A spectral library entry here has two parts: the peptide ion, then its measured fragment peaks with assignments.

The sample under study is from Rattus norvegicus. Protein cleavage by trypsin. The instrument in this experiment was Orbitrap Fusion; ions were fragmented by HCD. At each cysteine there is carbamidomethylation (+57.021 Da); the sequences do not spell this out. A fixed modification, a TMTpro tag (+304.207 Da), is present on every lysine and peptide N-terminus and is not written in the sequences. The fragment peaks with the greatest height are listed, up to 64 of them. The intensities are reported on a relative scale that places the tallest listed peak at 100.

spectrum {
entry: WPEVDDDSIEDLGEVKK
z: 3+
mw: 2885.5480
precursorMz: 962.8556
Peak m/z	rel. int.	Ion
120.081	4
159.092	3	imm. W
173.497	7
173.502	6
199.108	5	internal PE-28
227.103	13	internal PE
230.170	30
232.177	6
233.180	10
248.194	5
251.150	7
304.231	6
305.214	41	intact tag
326.171	6	internal PEV
388.288	8
441.198	7	internal PEVD
443.141	5
451.320	31	y1
463.299	55	a1
491.294	100	b1
491.849	7	y3(2+)
505.331	5
548.372	5
556.225	6	internal PEVDD
584.882	4	y5(2+)
606.378	13
641.423	14	y6(2+)
653.242	3
671.252	8	internal PEVDDD
717.388	12	b3
740.272	4
758.894	4
763.457	4	y8(2+)
780.887	4
816.457	7	b4
837.429	4
863.516	6	y10(2+)
883.622	11	y2
931.483	5	b5
978.541	5	y12(2+)
982.690	6	y3
1036.558	5
1046.512	4	b6
1048.510	10
1111.732	4	y4
1115.434	3
1122.702	3
1125.714	4
1127.719	4
1147.578	8
1161.538	6	b7
1168.754	12	y5
1198.637	8	y16(2+)
1199.139	21	y16(2+) M+1
1230.558	5	b8-18
1248.569	6	b8
1281.836	6	y6
1364.215	7
1366.221	8
1396.866	5	y7
1422.705	5
1423.711	5
1525.906	4	y8
1526.906	4	y8 M+1
}
Est. probability: 99%

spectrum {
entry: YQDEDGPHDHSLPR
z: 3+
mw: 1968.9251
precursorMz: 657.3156
Peak m/z	rel. int.	Ion
136.076	11	imm. Y
140.082	4
158.092	5	y1-17
173.499	7
175.119	25	y1
207.124	5	internal PH-28
212.139	6
225.098	9	internal HS
227.066	5	internal DE-18
230.170	10
235.119	8	internal PH
245.077	4	internal DE
253.093	17	internal HD
255.145	29	y2-17
272.172	37	y2
274.130	11
292.140	6	internal GPH
305.214	10	intact tag
320.225	5
338.182	5	internal HSL
350.146	4	internal PHD
385.256	12	y3
407.167	9	internal DGPH
431.220	29	y7(2+)
440.282	6	a1
451.320	4
468.277	23	b1
472.288	33	y4
479.746	12	y8(2+)
485.304	4
490.738	5
499.251	5	y9-18(2+)
508.257	29	y9(2+)
565.770	5	y10(2+)
591.336	4	y5-18
592.320	5	y5-17
596.336	14	b2
608.362	8
609.346	100	y5
609.789	7
614.781	5	b8-18(2+)
625.344	35
630.291	4	y11(2+)
681.300	10	b9(2+)
711.363	25	b3
724.373	40	y6
743.322	5	y13-17(2+)
744.342	4
749.829	5	b10(2+)
761.390	4
793.346	5	b11(2+)
840.406	8	b4
861.432	18	y7
905.402	4
955.432	26	b5
958.484	9	y8
997.496	4	y9-18
1012.453	17	b6
1015.506	28	y9
1092.557	6
1094.562	7
1130.533	6	y10
1259.574	4	y11
1374.603	4	y12
}
Est. probability: 99%

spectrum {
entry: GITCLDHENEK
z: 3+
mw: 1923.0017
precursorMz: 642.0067
Peak m/z	rel. int.	Ion
136.076	9
173.501	40
175.119	35
226.119	9
230.170	86
232.177	23
233.180	37
253.093	10
267.109	16
272.172	13
305.214	91	intact tag
323.225	29
348.257	22
362.236	23	b1
376.252	70
388.288	22
390.304	14
418.298	60
420.241	12
433.273	15
433.724	9
434.256	11
442.273	12
447.289	15
451.320	100	y1
475.320	40	b2
477.299	16
480.758	17	y5(2+)
508.341	48
537.290	13
538.352	9
546.357	14
551.288	10	b7(2+)
562.352	19	y2-18
576.367	16	b3
580.362	13	y2
607.410	11
615.809	11	b8(2+)
619.373	10
624.412	13
664.430	10
676.396	20	y3-18
694.406	24	y3
721.452	13
736.398	16	b4
747.473	11
775.462	15
808.485	13
823.447	15	y4
832.484	13
865.506	32
881.940	11
884.447	9
960.513	10	y5
964.509	66	b6
978.588	9
1053.635	12
1121.661	43
1122.538	10
1122.662	75
1125.672	43
1126.676	61
1127.680	84
1128.560	10
}
Est. probability: 99%

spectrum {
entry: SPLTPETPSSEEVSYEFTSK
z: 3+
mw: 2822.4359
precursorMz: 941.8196
Peak m/z	rel. int.	Ion
120.081	4	imm. F
136.076	10	imm. Y
173.498	12
173.503	4
175.119	4
185.092	5	internal PS
199.108	6	internal TP
217.082	4	internal SE
223.108	9	internal SY-28
227.102	10	internal PE
230.170	11
233.180	5
249.123	4	internal FT
251.102	5	internal SY
254.113	7
259.092	4	internal EE
293.113	5	internal YE
300.155	3
305.214	12	intact tag
310.140	6	internal TPE-18
328.114	3	internal SEE-18
328.150	17	internal TPE
346.124	7	internal SEE
348.256	5
355.161	4
364.251	4	a1
373.172	4	internal TPSS
380.145	4	internal SYE
383.156	10
392.246	45	b1
401.167	10	internal PSSE
451.320	45	y1
484.203	3
502.214	4
512.198	5
512.235	3	internal PETPS
530.209	20	internal PSSEE
538.352	39	y2
564.405	3
574.388	9	a3
602.383	34	b3
629.277	8	internal PSSEEV
631.256	5
639.399	37	y3
659.404	9
659.440	4
675.436	9	a4
685.419	11	b4-18
703.431	100	b4
710.299	4
728.310	3
786.468	30	y4
839.340	4
857.351	8
897.502	3	y5-18
915.510	14	y5
929.526	18	b6
986.545	4
1002.578	4	a7
1012.561	6	b7-18
1030.574	38	b7
1078.574	9	y6
1165.606	13	y7
1264.675	4	y8
}
Est. probability: 99%